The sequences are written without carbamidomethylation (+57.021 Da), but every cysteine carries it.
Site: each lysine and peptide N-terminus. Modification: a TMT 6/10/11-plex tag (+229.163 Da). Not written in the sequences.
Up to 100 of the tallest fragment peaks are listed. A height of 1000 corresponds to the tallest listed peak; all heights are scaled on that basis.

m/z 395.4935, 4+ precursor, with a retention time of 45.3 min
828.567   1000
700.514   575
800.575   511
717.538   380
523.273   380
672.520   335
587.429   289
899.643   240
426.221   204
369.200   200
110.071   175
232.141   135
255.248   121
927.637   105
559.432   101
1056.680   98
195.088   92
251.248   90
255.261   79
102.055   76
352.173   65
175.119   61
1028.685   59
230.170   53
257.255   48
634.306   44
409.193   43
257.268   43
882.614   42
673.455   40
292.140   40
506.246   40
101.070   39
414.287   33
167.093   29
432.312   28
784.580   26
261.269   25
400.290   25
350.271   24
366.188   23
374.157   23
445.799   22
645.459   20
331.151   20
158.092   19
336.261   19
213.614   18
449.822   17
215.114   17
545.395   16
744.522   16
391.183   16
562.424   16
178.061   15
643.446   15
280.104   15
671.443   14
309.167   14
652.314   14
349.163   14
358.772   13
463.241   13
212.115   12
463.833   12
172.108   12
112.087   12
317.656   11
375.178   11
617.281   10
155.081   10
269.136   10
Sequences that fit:
* KLQVEPGHGR [99%]
Chemical formula: C64[13C]8H121N19[15N]2O18
Bond coverage: 9 of 9
Protein: Dihydropyrimidinase (A0A3Q2CQB2)
Location: 448-457
Order taken from the database: none
Explained peaks: 101.070 is immonium Q, 102.055 is immonium E, 110.071 is immonium H, 112.087 is immonium R-NH3, 155.081 is internal PG, 158.092 is y1-NH3, 167.093 is internal GH-CO, 175.119 is y1, 195.088 is internal GH, 213.614 is y4++, 215.114 is y2-NH3, 230.170 is cleaved tag, 232.141 is y2, 292.140 is internal PGH, 317.656 is y6-H2O++, 349.163 is internal PGHG, 352.173 is y3-NH3, 369.200 is y3, 409.193 is y4-NH3, 426.221 is y4, 506.246 is y5-NH3, 523.273 is y5, 559.432 is a1, 587.429 is b1, 634.306 is y6-H2O, 652.314 is y6, 672.520 is a2, 700.514 is b2, 800.575 is a3, 828.567 is b3, 899.643 is a4, 927.637 is b4, 1028.685 is a5, 1056.680 is b5

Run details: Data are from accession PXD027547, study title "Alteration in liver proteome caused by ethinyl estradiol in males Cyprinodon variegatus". Sample source (organism): Cyprinodon variegatus. The digestion used trypsin. Data were collected on LTQ Orbitrap Elite.